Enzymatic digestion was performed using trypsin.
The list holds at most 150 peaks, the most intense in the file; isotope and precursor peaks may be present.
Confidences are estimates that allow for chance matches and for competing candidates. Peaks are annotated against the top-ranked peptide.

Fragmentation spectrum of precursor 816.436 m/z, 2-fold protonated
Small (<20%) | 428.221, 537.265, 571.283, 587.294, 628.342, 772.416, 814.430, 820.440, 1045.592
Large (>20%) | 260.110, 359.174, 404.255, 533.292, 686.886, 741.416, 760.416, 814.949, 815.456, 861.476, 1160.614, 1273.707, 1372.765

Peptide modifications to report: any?
Yes. Modification list: propionylation on K6.

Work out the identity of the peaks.
260.11 b(2), 359.17 b(3), 404.26 y(4), 428.22 b(7)-NH3++, 533.29 y(5), 587.29 b(5), 628.34 y(11)-H2O++, 686.89 y(12)++, 760.42 y(7), 861.48 y(8), 1045.59 y(9), 1160.61 y(10), 1273.71 y(11), 1372.77 y(12)

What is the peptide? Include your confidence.
MQVLDK[Propionyl]TQVEAVSK [probable, 90%]

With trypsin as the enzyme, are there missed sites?
No missed sites.

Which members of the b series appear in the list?
b2, b3 and b5.

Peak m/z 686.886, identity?
m/z: 686.886 | Ion: y(12)++ | Description: the last 12 residues (VLDKTQVEAVSK), charge 2+